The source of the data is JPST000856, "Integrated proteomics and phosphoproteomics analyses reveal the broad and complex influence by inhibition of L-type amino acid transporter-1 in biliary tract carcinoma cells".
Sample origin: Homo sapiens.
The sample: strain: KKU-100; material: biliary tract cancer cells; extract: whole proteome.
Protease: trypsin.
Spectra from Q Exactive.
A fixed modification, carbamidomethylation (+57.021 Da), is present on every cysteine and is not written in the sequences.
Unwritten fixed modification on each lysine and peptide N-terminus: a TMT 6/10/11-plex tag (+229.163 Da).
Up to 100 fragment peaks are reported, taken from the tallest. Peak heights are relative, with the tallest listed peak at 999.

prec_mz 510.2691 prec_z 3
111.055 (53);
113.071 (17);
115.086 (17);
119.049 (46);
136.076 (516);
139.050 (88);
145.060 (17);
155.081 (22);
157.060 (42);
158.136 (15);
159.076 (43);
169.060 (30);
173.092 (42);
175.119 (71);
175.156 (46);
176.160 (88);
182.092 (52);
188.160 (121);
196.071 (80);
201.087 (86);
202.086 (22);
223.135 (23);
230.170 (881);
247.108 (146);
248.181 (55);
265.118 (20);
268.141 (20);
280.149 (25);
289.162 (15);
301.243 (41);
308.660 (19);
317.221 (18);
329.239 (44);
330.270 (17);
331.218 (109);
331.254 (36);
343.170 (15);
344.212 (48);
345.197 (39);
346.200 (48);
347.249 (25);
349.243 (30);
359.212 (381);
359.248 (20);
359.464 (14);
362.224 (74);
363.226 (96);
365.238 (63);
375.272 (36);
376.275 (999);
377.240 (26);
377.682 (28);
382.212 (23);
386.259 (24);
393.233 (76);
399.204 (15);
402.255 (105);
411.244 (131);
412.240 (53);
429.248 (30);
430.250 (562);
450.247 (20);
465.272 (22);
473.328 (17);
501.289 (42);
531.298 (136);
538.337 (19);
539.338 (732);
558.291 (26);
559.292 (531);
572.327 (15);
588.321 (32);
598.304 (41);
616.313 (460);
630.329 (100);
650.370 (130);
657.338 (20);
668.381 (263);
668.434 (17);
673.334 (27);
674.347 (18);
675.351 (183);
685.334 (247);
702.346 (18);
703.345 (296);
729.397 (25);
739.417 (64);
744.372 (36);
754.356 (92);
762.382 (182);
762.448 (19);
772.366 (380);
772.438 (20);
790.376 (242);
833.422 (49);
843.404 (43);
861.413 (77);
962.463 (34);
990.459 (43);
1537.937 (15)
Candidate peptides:
  EAEGSSAEYK - 99%
Mods: only the fixed ones
Formula: C60[13C]8H107N13[15N]2O24
Calculated mass: 1527.7822 Da
Cleavages seen: 9 of 9
Protein's organism: Homo sapiens
Matched peaks: y_1 376.275; y_2 539.338; y_3 668.381; y_4 739.417; b_1 359.212; b_2 430.250; b_3 559.292; b_4 616.313; b_5 703.345; b_6 790.376; b_7 861.413; b_8 990.459; y_1-NH3 359.248; y_3-H2O 650.370; b_2-H2O 412.240; b_4-H2O 598.304; b_5-H2O 685.334; b_6-H2O 772.366; b_7-H2O 843.404; a_1 331.218; a_2 402.255; a_3 531.298; a_4 588.321; a_5 675.351; a_6 762.382; a_7 833.422; a_8 962.463; internal-GS 145.060; internal-SA 159.076; internal-AE-CO 173.092; internal-AE 201.087; immonium Y 136.076; whole tag 230.170